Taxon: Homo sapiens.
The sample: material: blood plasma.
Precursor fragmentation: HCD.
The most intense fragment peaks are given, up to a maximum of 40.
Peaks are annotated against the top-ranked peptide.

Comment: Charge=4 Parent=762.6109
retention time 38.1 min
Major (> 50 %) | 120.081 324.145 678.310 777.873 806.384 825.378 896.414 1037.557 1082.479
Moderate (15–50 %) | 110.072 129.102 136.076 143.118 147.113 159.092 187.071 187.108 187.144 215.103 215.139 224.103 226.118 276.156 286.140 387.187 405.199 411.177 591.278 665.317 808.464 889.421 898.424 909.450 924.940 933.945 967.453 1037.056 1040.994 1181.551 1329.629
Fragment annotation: y1 (147.113), y2 (276.156), y3 (405.199), y4 (591.278), y5 (678.310), y6 (825.378), y7 (896.414), y8 (967.453), y9 (1082.479), y10 (1181.551), b2 (324.145), b3 (411.177), b10 (1329.629), b10++ (665.317), b12++ (777.873), b13++ (806.384), b15++ (898.424), b16++ (933.945), b18++ (1040.994), y1-H2O (129.102), y3-H2O (387.187), b15-H2O++ (889.421), b16-H2O++ (924.940), int. DA (187.071), int. VD-CO (187.108), int. VD (215.103), int. PQ (226.118), int. AVD (286.140), imm H (110.072), imm F (120.081), imm W (159.092)
Shortlist: {"WHSWPIAHQWPQGPSAVDAAFSWEEK": "99%"}
Theoretical neutral mass: 3046.4151 Da | Matched intensity: 80% | Residues the ladder does not order: W1-H2, W4-W10, P11-Q12, P14-S15